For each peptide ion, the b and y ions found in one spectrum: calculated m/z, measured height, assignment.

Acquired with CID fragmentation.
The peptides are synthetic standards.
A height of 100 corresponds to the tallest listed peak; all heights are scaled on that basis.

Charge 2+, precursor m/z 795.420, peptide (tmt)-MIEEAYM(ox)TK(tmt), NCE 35
[361.211, 57] b1; [376.276, 52] y1; [474.295, 62] b2; [477.323, 46] y2; [603.337, 87] b3
[615.318, 11] y8^2; [624.359, 19] y3; [732.380, 100] b4; [787.422, 42] y4; [803.417, 44] b5
[858.459, 47] y5; [966.480, 48] b6; [987.502, 43] y6; [1113.516, 23] b7; [1116.544, 54] y7
[1214.563, 17] b8; [1229.629, 36] y8

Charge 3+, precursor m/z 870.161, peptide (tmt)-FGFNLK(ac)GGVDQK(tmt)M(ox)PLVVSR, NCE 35
[361.219, 7] y3; [377.239, 10] b1; [409.234, 1] y7^2; [434.260, 3] b2; [460.288, 3] y4
[489.784, 6] b6^2; [518.295, 4] b7^2; [546.806, 4] b8^2; [581.328, 7] b3; [587.863, 3] y8^2
[596.340, 2] b9^2; [651.892, 55] y9^2; [653.853, 6] b10^2; [670.425, 16] y6; [695.371, 10] b4
[709.405, 6] y10^2; [717.883, 4] b11^2; [758.940, 2] y11^2; [787.450, 8] y12^2; [808.456, 13] b5
[815.961, 13] y13^2; [817.460, 14] y7; [896.512, 28] b12^2; [901.014, 6] y14^2; [957.556, 4] y15^2
[970.029, 26] b13^2; [978.561, 16] b6; [1014.577, 9] y16^2; [1018.556, 1] b14^2; [1035.583, 9] b7
[1075.098, 6] b15^2; [1088.111, 7] y17^2; [1092.604, 23] b8; [1116.622, 23] y18^2; [1124.632, 11] b16^2
[1174.718, 10] y8; [1191.672, 13] b9; [1217.682, 13] b18^2; [1302.776, 2] y9; [1306.699, 100] b10
[1417.803, 1] y10; [1434.758, 2] b11

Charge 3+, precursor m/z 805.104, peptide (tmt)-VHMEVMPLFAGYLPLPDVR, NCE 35
[274.187, 4] y2; [413.228, 4] b5^2; [478.748, 4] b6^2; [486.267, 10] y4; [527.275, 3] b7^2
[583.817, 10] b8^2; [657.351, 20] b9^2; [692.870, 22] b10^2; [696.404, 75] y6; [721.380, 50] b11^2
[729.411, 7] y13^2; [794.931, 1] y14^2; [809.488, 1] y7; [825.449, 2] b5; [859.454, 100] b13^2
[907.980, 2] b14^2; [956.490, 10] b6; [964.522, 17] b15^2; [972.551, 6] y8; [974.507, 1] y17^2
[1029.573, 15] y9; [1070.562, 3] b17^2; [1100.610, 5] y10; [1120.096, 1] b18^2; [1166.626, 1] b8
[1247.678, 1] y11; [1457.815, 1] y13

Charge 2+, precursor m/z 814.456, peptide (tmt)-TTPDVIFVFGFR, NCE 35
[331.218, 19] b1; [379.209, 3] y3; [386.711, 1] y6^2; [432.266, 29] b2; [492.787, 2] y8^2
[526.277, 10] y4; [598.827, 1] y10^2; [625.346, 8] y5; [644.345, 89] b4; [743.414, 22] b5
[772.414, 15] y6; [856.498, 27] b6; [885.498, 13] y7; [984.567, 100] y8; [1003.566, 22] b7
[1099.594, 5] y9; [1102.635, 22] b8; [1196.646, 90] y10; [1249.703, 10] b9; [1297.694, 32] y11
[1306.724, 7] b10; [1453.793, 9] b11

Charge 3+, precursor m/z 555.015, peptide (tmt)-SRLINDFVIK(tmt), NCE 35
[376.276, 10] y1; [407.261, 3] b5^2; [464.774, 100] b6^2; [489.360, 17] y2; [538.309, 14] b7^2
[539.329, 3] y7^2; [587.843, 9] b8^2; [588.428, 13] y3; [644.385, 7] b9^2; [735.497, 33] y4
[928.541, 2] b6; [1075.610, 1] b7

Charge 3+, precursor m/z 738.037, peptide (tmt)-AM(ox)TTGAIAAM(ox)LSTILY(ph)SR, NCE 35
[262.151, 13] y2; [301.207, 4] b1; [416.702, 2] y6^2; [448.243, 4] b2; [460.218, 4] y7^2
[505.181, 89] y3; [516.760, 6] y8^2; [549.290, 13] b3; [590.278, 11] y9^2; [618.265, 100] y4
[625.796, 24] y10^2; [650.338, 19] b4; [661.315, 17] y11^2; [707.360, 59] b5; [731.349, 22] y5
[753.375, 4] y13^2; [778.397, 20] b6; [781.886, 6] y14^2; [832.396, 33] y6; [882.934, 37] y16^2
[891.481, 30] b7; [919.428, 78] y7; [956.451, 6] y17^2; [962.518, 24] b8; [1032.513, 13] y8
[1033.555, 24] b9; [1179.548, 6] y9; [1180.590, 9] b10; [1250.585, 6] y10; [1293.674, 2] b11
[1321.622, 4] y11; [1481.754, 2] b13; [1594.838, 2] b14

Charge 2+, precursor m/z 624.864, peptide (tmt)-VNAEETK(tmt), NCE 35
[329.239, 36] b1; [368.208, 3] y4^2; [376.276, 32] y1; [443.282, 28] b2; [477.323, 67] y2
[514.319, 24] b3; [606.366, 79] y3; [643.361, 34] b4; [735.409, 27] y4; [772.404, 42] b5
[806.446, 30] y5; [873.452, 13] b6; [920.489, 100] y6

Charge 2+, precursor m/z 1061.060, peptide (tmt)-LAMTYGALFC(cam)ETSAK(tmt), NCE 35
[343.254, 21] b1; [376.276, 27] y1; [414.291, 39] b2; [447.313, 16] y2; [534.345, 19] y3
[545.332, 42] b3; [628.331, 16] y9^2; [635.393, 34] y4; [646.380, 48] b4; [656.842, 1] y10^2
[738.374, 1] y11^2; [764.435, 18] y5; [809.443, 38] b5; [854.418, 1] y13^2; [866.464, 51] b6
[889.936, 3] y14^2; [924.466, 57] y6; [937.501, 100] b7; [1050.586, 26] b8; [1071.534, 56] y7
[1184.618, 58] y8; [1197.654, 37] b9; [1255.655, 29] y9; [1312.677, 96] y10; [1357.685, 11] b10
[1475.740, 49] y11; [1486.727, 24] b11; [1576.788, 37] y12; [1587.775, 13] b12; [1674.807, 6] b13
[1707.828, 23] y13; [1745.844, 8] b14; [1778.865, 27] y14

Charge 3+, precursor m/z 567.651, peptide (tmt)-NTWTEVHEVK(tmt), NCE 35
[344.213, 1] b1; [371.226, 53] y4^2; [376.276, 41] y1; [420.761, 39] y5^2; [445.261, 3] b2
[475.344, 89] y2; [485.282, 2] y6^2; [535.806, 16] y7^2; [549.282, 65] b7^2; [604.387, 100] y3
[613.804, 62] b8^2; [631.340, 8] b3; [663.338, 21] b9^2; [679.369, 2] y9^2; [732.388, 8] b4
[741.446, 35] y4; [840.514, 2] y5; [861.430, 69] b5; [960.499, 70] b6

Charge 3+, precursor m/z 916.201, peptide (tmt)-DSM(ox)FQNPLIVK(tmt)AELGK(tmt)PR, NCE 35
[799.535, 33] y5; [874.495, 33] b11^2; [890.085, 100] y12^2; [947.106, 33] y13^2; [974.534, 33] b13^2
[1201.703, 33] y17^2